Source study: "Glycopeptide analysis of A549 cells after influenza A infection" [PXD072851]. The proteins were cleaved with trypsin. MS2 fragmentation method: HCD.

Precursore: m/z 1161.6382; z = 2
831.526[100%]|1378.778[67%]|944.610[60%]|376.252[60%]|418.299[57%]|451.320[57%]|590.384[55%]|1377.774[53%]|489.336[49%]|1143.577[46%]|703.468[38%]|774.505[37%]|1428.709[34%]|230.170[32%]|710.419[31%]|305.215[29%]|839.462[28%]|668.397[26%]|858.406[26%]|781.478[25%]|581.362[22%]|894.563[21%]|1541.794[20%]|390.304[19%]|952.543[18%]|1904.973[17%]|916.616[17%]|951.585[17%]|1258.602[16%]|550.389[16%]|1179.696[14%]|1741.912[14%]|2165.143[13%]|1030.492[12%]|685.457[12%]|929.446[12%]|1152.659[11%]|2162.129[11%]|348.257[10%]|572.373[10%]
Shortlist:
1) (tmtpro)-LYSLLGIDLTAPSNNSSPR [99%]
Chemical formula: C96[13C]7H169N25[15N]2O33
Theoretical neutral mass: 2321.2552 Da
Precursor mass error: +2.9 ppm
Matched intensity: 35%
Backbone bonds with an ion: 11 of 18
Source protein: Protein strawberry notch homolog 1 (SBNO1, A3KN83)
Position in protein: 677-695
Taxon: Homo sapiens
Observed mass: 2321.262 Da
Peak assignments: intact tag 305.215, a1 390.304, b1 418.299, b2 581.362, b3 668.397, b4 781.478, y8 858.406, b5 894.563, y9 929.446, b6 951.585, y10 1030.492, y11 1143.577, b8 1179.696, y12 1258.602, y14 1428.709, y15 1541.794, y17 1741.912, y18 1904.973
Further peaks fit a co-eluting peptide: (tmtpro)-AITIAGIPQSIIEC(cam)VK(tmtpro), 2+, precursor 1161.20. Ions: y1 451.320, b2 489.336, y2 550.389, b3 590.384, b4 703.468, y3 710.419, b5 774.505, b6 831.526, y4 839.462, b7 944.610, y5 952.543, y7 1152.659, y9 1377.774